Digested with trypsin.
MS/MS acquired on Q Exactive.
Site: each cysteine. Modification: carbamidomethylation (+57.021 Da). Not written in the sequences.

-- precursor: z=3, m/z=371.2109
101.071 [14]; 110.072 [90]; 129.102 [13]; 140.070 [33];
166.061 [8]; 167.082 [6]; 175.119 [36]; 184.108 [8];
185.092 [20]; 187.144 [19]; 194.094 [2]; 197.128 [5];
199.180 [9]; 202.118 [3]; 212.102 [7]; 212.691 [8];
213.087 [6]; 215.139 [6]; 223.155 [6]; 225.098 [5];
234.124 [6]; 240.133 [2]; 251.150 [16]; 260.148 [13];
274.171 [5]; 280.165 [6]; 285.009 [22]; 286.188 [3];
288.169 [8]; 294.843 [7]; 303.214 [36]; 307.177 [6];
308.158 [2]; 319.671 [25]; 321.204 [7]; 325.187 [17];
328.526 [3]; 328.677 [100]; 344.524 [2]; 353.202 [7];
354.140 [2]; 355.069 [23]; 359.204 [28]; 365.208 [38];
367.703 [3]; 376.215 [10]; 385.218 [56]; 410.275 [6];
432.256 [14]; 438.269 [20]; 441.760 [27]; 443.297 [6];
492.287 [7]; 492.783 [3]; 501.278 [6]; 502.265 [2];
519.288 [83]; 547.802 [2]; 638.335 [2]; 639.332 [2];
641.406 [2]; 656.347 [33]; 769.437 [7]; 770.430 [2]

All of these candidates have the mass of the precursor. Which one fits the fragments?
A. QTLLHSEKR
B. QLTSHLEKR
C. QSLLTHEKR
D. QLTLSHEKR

QTLLHSEKR (A). Matched b and y ion counts: 11 for A, 6 for B, 4 for C and 8 for D.

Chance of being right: 0.99
Peak identities: 328.677 [y5 2+], 110.072 [immonium H], 519.288 [y4], 385.218 [y6 2+], 365.208 [precursor-H2O 3+], 175.119 [y1], 303.214 [y2], 656.347 [y5], 441.760 [y7 2+], 319.671 [y5-H2O 2+], 438.269 [b4-H2O], 187.144 [int TL-CO], 325.187 [b3-H2O], 251.150 [int LH], 432.256 [y3], 101.071 [a1], 260.148 [y4 2+], 376.215 [y6-H2O 2+], 288.169 [b5-H2O 2+], 212.102 [b2-H2O], 492.287 [y8 2+], 769.437 [y6], 294.843 [y7 3+], 223.155 [int LH-CO], 213.087 [b2-NH3], 501.278 [y4-H2O], 215.139 [int TL], 225.098 [int HS], 197.128 [int TL-H2O], 328.526 [y8 3+], 286.188 [y2-NH3], 202.118 [a2], 354.140 [int HSE], 638.335 [y5-H2O], 502.265 [y4-NH3]